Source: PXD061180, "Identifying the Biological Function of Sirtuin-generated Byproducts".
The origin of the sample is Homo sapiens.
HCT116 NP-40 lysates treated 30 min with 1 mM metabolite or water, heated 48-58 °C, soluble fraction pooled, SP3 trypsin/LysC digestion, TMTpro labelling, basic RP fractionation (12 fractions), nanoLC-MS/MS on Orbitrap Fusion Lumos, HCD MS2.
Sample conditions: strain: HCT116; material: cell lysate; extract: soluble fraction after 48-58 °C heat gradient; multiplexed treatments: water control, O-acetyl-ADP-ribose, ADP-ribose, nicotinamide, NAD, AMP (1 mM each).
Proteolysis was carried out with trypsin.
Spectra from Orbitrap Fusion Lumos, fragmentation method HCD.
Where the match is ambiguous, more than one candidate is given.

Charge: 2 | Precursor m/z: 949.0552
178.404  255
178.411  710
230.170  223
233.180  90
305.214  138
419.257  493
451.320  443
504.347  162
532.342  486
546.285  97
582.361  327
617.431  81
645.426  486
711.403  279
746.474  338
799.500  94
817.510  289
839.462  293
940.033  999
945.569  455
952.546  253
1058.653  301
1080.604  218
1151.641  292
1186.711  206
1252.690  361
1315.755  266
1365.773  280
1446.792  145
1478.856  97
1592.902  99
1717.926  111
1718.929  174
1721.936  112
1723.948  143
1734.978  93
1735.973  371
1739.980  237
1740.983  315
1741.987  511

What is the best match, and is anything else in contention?
[TMTpro]-NILTAQLQEMK[TMTpro] - firm, 99%

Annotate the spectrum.
305.21: whole tag, 419.26: b1, 451.32: y1, 504.35: a2, 532.34: b2, 582.36: y2, 617.43: a3, 645.43: b3, 711.40: y3, 746.47: b4, 799.50: b5-H2O, 817.51: b5, 839.46: y4, 945.57: b6, 952.55: y5, 1058.65: b7, 1080.60: y6, 1151.64: y7, 1186.71: b8, 1252.69: y8, 1315.76: b9, 1365.77: y9, 1446.79: b10, 1478.86: y10

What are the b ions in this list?
b1, b2, b3, b4, b5, b6, b7, b8, b9 and b10.